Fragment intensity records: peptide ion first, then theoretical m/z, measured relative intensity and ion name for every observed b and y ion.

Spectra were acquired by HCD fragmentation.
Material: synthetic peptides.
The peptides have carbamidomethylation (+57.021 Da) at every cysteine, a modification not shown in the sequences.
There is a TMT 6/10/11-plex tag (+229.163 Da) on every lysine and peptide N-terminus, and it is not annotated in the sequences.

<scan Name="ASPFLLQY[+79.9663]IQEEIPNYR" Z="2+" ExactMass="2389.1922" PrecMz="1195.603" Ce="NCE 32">
<mass_to_charge>175.119 301.207 338.182 388.239 452.225 485.292 549.278 632.361 662.362 745.445 791.405 858.529 920.447 986.587 1001.987 1048.506 1161.590 1229.617 1342.701 1404.620 1470.760 1532.678 1599.802 1645.762 1728.845 1758.846 1841.929</mass_to_charge>
<y>17 43 8 74 4 2 100 29 32 39 18 27 10 18 3 12 12 12 8 11 5 5 6 16 11 7 12</y>
<label>"y1+" "b1+" "y2+" "b2+" "y3+" "b3+" "y4+" "b4+" "y5+" "b5+" "y6+" "b6+" "y7+" "b7+" "y15++" "y8+" "y9+" "b8+" "b9+" "y10+" "b10+" "y11+" "b11+" "y12+" "b12+" "y13+" "b13+"</label>
</scan>

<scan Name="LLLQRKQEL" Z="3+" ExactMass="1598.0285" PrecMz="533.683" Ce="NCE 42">
<mass_to_charge>132.102 261.145 343.254 389.203 427.295 451.785 456.338 515.814 569.422 572.356 628.898 697.481 746.461 853.582 1030.621 1143.705 1256.789</mass_to_charge>
<y>21 1 70 1 11 3 100 5 40 13 23 10 10 6 2 2 1</y>
<label>"y1+" "y2+" "b1+" "y3+" "b5++" "y5++" "b2+" "y6++" "b3+" "y7++" "y8++" "b4+" "y4+" "b5+" "y6+" "y7+" "y8+"</label>
</scan>

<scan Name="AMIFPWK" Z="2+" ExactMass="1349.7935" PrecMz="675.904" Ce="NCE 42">
<mass_to_charge>301.207 376.276 432.248 545.332 562.355 659.408 692.400 789.453 806.476 919.560 1050.601</mass_to_charge>
<y>62 46 100 59 17 66 27 1 19 2 2</y>
<label>"b1+" "y1+" "b2+" "b3+" "y2+" "y3+" "b4+" "b5+" "y4+" "y5+" "y6+"</label>
</scan>

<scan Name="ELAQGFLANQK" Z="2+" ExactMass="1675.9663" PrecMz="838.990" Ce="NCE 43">
<mass_to_charge>359.213 376.276 472.297 504.334 543.334 618.377 671.393 689.414 728.414 802.498 875.482 949.567 988.567 1006.588 1059.604 1134.647 1173.646 1205.684</mass_to_charge>
<y>100 34 53 15 39 19 22 16 28 7 22 3 9 6 5 2 2 2</y>
<label>"b1+" "y1+" "b2+" "y2+" "b3+" "y3+" "b4+" "y4+" "b5+" "y5+" "b6+" "y6+" "b7+" "y7+" "b8+" "y8+" "b9+" "y9+"</label>
</scan>